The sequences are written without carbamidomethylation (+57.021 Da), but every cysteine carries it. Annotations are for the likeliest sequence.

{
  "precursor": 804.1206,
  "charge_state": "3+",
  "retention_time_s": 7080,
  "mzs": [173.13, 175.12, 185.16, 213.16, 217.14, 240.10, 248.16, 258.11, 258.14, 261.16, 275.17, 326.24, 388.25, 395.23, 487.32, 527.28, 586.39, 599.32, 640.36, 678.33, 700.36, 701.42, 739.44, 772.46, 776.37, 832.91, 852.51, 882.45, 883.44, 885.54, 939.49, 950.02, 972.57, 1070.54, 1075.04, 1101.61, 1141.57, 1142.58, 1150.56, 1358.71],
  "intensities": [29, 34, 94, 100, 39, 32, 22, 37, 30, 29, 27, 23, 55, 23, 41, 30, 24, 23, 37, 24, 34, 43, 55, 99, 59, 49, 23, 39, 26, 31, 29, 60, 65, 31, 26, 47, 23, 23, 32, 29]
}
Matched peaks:
275.17  y2 +QK
388.25  y3 +I
487.32  y4 +V
586.39  y5 +V
701.42  y6 +D
772.46  y7 +A
885.54  y8 +L
972.57  y9 +S
1101.61  y10 +E
1358.71  y12 +EQ
213.16  b2 +VL
326.24  b3 +L
640.36  b7
739.44  b8 +V
852.51  b9 +I
258.14  y2-NH3
185.16  a2
240.10  internal EQ-H2O
258.11  internal EQ
Proposed sequence: VLLAGDAVITVEQESLADVVIQK, 0.99
Modifications: none
Chemical formula: C107H184N26O36
Precursor mass error: +1.4 ppm
Intensity explained: 57%
Cleavages seen: 15 of 22
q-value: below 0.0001
Protein match: Metal-dependent hydrolase (BATR1942_01415, A0ABM5LTS1)
Precursor neutral mass: 2409.340 Da
Order not shown by the fragments: V1-L2, A4-A7, T10-V11, E12-Q13, Q22-K23

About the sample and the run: Sample origin: Bacillus atrophaeus ATCC 9372. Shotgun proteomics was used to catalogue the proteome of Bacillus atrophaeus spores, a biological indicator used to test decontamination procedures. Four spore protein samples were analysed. Conditions of this sample: strain: ATCC 9372; material: spores; extract: SDS-PAGE single band, trypsin digest. Proteins were cut into peptides with trypsin. MS used: Q Exactive HF.